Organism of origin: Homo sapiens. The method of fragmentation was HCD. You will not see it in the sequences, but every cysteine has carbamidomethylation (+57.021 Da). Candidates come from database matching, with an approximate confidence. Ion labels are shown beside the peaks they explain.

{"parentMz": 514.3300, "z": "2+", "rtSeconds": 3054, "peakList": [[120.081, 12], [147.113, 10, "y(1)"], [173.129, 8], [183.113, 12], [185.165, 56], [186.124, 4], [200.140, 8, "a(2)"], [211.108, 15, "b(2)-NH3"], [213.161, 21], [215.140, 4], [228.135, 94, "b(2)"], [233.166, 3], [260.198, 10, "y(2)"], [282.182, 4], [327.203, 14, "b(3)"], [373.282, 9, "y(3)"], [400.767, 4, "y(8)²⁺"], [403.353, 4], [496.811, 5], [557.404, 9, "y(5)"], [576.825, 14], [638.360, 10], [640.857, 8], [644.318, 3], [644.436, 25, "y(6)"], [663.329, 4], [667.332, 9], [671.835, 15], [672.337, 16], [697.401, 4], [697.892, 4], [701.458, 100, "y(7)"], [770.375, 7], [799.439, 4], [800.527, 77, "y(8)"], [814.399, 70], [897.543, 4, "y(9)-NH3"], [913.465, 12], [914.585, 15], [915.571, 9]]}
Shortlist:
* LNVGSALLLK (99%)
Calculated mass: 1026.6437 Da
Error: +1.7 ppm
Intensity explained: 53%
From protein: RAD50-interacting protein 1 (RINT1, Q6NUQ1)
Protein positions: 739-748
Organism: Homo sapiens
Stretches of unproven order: L1-N2, A6-L7